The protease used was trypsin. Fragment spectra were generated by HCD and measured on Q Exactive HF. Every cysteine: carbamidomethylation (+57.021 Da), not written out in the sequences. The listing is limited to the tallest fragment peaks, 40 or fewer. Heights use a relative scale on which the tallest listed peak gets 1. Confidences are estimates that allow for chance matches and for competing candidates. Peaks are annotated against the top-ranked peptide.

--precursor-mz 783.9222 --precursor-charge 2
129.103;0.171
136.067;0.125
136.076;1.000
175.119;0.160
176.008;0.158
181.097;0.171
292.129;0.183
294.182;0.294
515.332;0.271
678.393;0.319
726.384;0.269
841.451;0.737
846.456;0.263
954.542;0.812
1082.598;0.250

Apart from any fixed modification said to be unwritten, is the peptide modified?
Yes, this peptide carries cyclisation to pyroglutamate on the N-terminus.

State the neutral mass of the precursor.
In daltons, 1565.830, from (m/z − 1.00728) × 2.

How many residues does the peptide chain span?
Residues: 12.

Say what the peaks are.
m/z 136.076: imm(Y)
m/z 175.119: y_1
m/z 181.097: a_2
m/z 292.129: int. YQ
m/z 294.182: a_3
m/z 515.332: y_4
m/z 678.393: y_5
m/z 726.384: b_6
m/z 841.451: y_6
m/z 954.542: y_7
m/z 1082.598: y_8

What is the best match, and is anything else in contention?
[Gln->pyro-Glu]-QPLYQLYYLLNR, 99%

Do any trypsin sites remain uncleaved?
None.